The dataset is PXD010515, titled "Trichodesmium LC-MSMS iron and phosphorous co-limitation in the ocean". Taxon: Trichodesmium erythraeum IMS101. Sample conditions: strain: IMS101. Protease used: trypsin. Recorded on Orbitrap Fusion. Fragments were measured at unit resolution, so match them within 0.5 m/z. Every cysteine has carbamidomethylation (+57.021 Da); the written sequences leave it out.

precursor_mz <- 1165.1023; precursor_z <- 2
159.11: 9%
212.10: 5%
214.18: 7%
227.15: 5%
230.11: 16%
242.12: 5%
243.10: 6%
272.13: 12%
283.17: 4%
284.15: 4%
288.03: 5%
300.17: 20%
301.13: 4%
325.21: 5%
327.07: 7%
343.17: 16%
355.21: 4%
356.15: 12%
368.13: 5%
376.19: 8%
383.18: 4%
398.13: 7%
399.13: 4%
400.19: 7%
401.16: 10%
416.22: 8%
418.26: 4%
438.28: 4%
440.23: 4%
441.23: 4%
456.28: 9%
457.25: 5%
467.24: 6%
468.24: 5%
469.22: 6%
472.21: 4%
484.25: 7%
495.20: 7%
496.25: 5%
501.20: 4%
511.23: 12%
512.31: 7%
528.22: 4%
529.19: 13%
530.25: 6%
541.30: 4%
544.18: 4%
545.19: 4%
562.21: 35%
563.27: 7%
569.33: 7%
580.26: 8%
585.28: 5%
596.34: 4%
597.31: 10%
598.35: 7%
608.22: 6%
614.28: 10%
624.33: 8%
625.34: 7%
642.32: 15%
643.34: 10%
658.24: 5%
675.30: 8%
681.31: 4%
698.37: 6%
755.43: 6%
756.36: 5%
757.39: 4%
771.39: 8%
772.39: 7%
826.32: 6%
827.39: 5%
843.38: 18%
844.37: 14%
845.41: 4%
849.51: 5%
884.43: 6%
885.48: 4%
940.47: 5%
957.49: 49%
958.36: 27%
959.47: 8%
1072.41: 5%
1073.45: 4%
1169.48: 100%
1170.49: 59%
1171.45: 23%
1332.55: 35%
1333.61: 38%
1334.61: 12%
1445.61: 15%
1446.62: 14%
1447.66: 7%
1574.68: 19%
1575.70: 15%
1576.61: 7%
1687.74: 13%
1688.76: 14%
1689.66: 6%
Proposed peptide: LWTQIIELYPDNPAIWSNR (prob. 99%)
Calculated monoisotopic mass: 2328.1903 Da; Mass error: -0.1 ppm; Explained intensity: 57%; Cleavages seen: 14 of 18; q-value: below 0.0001
Fragment assignments: y10 1169.48 | y10+i 1170.49 | y8 957.49 | y11 1332.55 | y4 562.21 | y8+i 958.36 | b2 300.17 | y13 1574.68 | y7 843.38 | y13+i 1575.70 | y12 1445.61 | b5 642.32 | y14+i 1688.76 | y12+i 1446.62 | b4 529.19 | y14 1687.74 | a2 272.13 | b4-H2O 511.23 | a5 614.28 | b3 401.16 | imm. W 159.11 | b5-H2O 624.33 | y3 376.19 | y5 675.30 | y4+i 563.27 | b4+i 530.25 | b7 884.43 | y7-NH3 826.32 | b6 755.43 | y10²⁺ 585.28 | y8-NH3 940.47 | y9 1072.41 | y4-H2O 544.18 | b3-H2O 383.18 | y9+i 1073.45 | a4 501.20 | b7+i 885.48